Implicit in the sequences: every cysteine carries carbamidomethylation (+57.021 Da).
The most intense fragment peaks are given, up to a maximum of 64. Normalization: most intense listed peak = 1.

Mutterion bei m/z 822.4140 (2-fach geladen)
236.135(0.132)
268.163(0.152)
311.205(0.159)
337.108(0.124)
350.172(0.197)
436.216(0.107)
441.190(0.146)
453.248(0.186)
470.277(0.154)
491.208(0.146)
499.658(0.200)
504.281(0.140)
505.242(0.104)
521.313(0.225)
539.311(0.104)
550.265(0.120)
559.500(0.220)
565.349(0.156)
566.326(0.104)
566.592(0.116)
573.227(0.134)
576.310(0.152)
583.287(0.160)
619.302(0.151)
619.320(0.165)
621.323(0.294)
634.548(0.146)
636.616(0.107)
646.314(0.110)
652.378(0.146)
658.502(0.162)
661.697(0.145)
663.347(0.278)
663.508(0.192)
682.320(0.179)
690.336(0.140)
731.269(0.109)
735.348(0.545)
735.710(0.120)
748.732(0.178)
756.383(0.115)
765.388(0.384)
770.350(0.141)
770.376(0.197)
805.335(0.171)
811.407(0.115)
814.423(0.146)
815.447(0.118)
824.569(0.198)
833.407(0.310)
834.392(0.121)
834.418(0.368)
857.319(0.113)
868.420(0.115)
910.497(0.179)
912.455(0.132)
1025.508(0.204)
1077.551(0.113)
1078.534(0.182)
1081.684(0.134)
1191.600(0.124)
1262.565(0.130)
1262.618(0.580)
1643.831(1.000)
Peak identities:
y5: 619.320
y7 +VD: 833.407
y9 +LM: 1077.551
y10 +N: 1191.600
y11 +A: 1262.618
y14++ +PGL: 765.388
b5: 453.248
b8 +NLM: 811.407
b9 +V: 910.497
b10 +D: 1025.508
y4-NH3: 505.242
y14-H2O++: 756.383
b5-NH3: 436.216
b6-NH3: 550.265
b7-NH3: 663.347
precursor: 1643.831
int. PGL: 268.163
int. PGLANL: 566.326
ID: NPGLANLMVDPEFAR
Match confidence: secure, 99%
Runners-up: none
Modified residues: none; Elemental formula: C72H114N20O22S; Theoretical neutral mass: 1642.8137 Da; Explained intensity: 36%; Protein match: 6-phosphogluconate dehydrogenase, decarboxylating (LOC107777046, A0A1S3YKL6); Position in protein: 401-415; Precursor neutral mass: 1642.813 Da; Order not fixed by the main ion series: P2-L4, L7-M8, P11-R15

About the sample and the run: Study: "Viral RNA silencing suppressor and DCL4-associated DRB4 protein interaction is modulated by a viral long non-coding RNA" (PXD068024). The sample originates from Nicotiana benthamiana. Sample details: material: leaf; treatment: TurboID-EYFP-p14 (bait); extract: streptavidin enrichment of biotinylated proteins; dose: 200 µM biotin; time: 40 h post-infiltration plus 6 h biotin; method: timsTOF Pro 2, DDA. Digestion: trypsin.